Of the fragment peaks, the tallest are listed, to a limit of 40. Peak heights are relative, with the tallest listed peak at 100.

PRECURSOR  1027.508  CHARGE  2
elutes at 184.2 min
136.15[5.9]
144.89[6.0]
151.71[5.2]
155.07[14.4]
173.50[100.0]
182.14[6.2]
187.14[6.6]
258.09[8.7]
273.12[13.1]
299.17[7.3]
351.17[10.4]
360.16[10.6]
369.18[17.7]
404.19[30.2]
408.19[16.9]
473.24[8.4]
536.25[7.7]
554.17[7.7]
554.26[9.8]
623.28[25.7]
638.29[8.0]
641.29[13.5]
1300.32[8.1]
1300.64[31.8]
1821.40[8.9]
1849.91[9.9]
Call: [Gln->pyro-Glu]-QGLSGQSLPLGFTFSFPC[Carbamidomethyl]K
Probability: 90%
Modified residues: cyclisation to pyroglutamate on the N-terminus and carbamidomethylation on C18 | Calculated monoisotopic mass: 2052.9979 Da | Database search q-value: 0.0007 | Species: Mus musculus | Residues the ladder does not order: Q1-S4, G5-Q6, P9-F14, S15-F16, P17-K19
Matched peaks: 258.09 = int. PC[Carbamidomethyl], 273.12 = int. SGQ, 351.17 = b4-18, 369.18 = b4, 404.19 = y3, 408.19 = b5-18, 536.25 = b6-18, 554.26 = b6, 623.28 = b7-18, 638.29 = y5, 641.29 = b7, 1300.64 = y11

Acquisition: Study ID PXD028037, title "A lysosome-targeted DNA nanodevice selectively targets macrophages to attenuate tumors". Sample from Mus musculus. Enzymatic digestion was performed using trypsin. Which instrument and fragmentation? Orbitrap Fusion Lumos and HCD.